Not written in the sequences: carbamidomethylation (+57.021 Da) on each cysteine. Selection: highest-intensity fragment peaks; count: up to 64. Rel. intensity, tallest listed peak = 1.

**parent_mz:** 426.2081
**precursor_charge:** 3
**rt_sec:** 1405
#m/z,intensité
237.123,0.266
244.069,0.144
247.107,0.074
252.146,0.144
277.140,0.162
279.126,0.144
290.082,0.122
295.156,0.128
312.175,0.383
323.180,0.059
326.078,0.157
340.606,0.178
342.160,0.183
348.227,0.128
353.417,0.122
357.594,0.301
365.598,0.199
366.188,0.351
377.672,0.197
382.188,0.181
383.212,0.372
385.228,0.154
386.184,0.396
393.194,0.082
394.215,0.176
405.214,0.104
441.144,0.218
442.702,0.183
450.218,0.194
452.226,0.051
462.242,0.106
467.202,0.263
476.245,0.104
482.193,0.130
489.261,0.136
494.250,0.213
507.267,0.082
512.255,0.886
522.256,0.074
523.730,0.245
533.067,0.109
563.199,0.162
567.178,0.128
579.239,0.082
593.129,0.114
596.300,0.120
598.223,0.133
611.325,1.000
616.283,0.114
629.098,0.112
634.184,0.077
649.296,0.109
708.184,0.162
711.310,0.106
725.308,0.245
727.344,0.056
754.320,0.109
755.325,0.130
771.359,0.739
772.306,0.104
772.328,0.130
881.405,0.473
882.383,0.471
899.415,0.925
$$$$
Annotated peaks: y2 +HR 312.175, y3 +A 383.212, y4 +E 512.255, y5 +V 611.325, y6 +C 771.359, y6^2 386.184, y7 +Q 899.415, y7^2 450.218, y2-NH3 295.156, y3-NH3 366.188, y4-H2O 494.250, y6-NH3 754.320, y6-NH3^2 377.672, y7-H2O 881.405, y7-NH3 882.383, b2-H2O 247.107, a2 237.123, internal YLQ 405.214
Candidates, best first: {"TYLQCVEAHR": "99%"}
Modified residues: only the fixed ones; Theoretical neutral mass: 1275.6030 Da; Error: -0.4 ppm; Bond coverage: 6 of 9; Protein match: MCP-signal associated domain protein (CCNA_00888, A0A0H3C4V2); Observed mass: 1275.602 Da

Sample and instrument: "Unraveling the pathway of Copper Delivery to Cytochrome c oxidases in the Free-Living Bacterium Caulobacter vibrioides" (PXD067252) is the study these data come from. The sample material stems from Caulobacter vibrioides NA1000. The sample: strain: NA1000; material: whole cells. The proteins were cleaved with trypsin. Acquisition was done on timsTOF Pro.